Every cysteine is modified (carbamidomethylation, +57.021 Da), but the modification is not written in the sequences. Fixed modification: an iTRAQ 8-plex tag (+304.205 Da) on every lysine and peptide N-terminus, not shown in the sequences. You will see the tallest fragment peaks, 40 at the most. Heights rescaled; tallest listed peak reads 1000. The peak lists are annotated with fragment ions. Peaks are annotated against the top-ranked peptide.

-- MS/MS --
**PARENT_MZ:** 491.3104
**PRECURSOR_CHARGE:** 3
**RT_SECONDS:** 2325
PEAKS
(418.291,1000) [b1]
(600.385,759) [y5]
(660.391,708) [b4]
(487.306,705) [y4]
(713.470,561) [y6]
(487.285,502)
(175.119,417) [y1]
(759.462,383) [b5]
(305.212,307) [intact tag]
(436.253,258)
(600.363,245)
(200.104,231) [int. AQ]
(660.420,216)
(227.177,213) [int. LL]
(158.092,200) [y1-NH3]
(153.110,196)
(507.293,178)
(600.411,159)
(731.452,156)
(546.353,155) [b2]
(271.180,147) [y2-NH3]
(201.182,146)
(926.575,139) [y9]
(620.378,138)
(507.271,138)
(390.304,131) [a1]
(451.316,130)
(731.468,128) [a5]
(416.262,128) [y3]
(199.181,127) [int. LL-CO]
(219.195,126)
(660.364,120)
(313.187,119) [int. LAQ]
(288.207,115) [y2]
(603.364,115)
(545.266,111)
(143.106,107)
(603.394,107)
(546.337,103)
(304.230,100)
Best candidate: LQGGVLLAQIR, probability 99%
Modified residues: only the fixed ones
Monoisotopic mass: 1470.9189 Da
Precursor mass error: -6.5 ppm
Matched intensity: 67%
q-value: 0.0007
Protein's organism: Felis catus
Neutral mass: 1470.909 Da

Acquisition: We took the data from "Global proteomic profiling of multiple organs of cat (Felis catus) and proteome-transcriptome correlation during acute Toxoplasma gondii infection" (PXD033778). Biological source: Felis catus. Sample conditions: time: 7 days post-infection. The protease here was trypsin. MS used: TripleTOF 5600.